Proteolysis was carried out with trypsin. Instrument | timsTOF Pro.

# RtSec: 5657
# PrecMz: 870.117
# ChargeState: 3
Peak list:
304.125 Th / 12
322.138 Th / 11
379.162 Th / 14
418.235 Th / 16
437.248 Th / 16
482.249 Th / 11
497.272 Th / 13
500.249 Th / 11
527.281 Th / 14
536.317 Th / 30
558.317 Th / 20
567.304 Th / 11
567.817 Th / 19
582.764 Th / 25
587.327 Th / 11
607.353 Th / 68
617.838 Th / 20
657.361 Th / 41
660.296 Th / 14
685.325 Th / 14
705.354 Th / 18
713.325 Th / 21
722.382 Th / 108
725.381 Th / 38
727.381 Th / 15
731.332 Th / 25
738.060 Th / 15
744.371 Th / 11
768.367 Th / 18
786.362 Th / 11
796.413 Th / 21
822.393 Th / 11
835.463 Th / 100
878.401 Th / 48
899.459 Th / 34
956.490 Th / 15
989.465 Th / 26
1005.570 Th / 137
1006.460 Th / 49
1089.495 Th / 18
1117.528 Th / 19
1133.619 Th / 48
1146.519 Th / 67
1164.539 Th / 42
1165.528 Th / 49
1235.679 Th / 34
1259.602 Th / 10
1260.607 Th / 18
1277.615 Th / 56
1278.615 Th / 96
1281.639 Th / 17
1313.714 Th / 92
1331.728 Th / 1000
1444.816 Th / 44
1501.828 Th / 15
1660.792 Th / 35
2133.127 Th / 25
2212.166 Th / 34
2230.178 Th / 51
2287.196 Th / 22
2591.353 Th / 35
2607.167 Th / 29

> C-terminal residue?
Arginine, R.

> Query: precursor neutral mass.
Evaluating 3 × (m/z − 1.00728) gives 2607.329 Da.

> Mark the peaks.
y3 +VYR 437.248 | y4 +V 536.317 | y5 +A 607.353 | y6 +D 722.382 | y7 +L 835.463 | y7 2+ 418.235 | y9 +GL 1005.570 | y10 +Q 1133.619 | y11 2+ +T 617.838 | y12 +P 1331.728 | y13 +I 1444.816 | y14 +G 1501.828 | y20 2133.127 | y21 +P 2230.178 | y22 +G 2287.196 | b3 +SSF 322.138 | b4 +G 379.162 | b7 +PPS 660.296 | b8 +A 731.332 | b9 +F 878.401 | b10 +Q 1006.460 | b12 +TG 1164.539 | b13 +I 1277.615 | b17 1660.792 | y6-NH3 705.354 | y10-H2O 2+ 558.317 | y12-H2O 1313.714 | y12-H2O 2+ 657.361 | y21-H2O 2212.166 | b3-H2O 304.125 | b8-H2O 713.325 | b11-H2O 1089.495 | b12-H2O 1146.519 | b13-H2O 1259.602 | internal PTQGL 497.272 | internal PPSAF 500.249

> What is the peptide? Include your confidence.
- SSFGPPSAFQTGIPTQGLLDAVVYR, 0.99

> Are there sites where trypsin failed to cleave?
No.

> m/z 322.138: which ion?
The signal at m/z 322.138 is annotated b3: the first 3 residues (SSF), charge 1+.

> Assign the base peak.
That peak, m/z 1331.728, is y12: the last 12 residues (PTQGLLDAVVYR), charge 1+.

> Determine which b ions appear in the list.
b3, b4, b7, b8, b9, b10, b12, b13 and b17.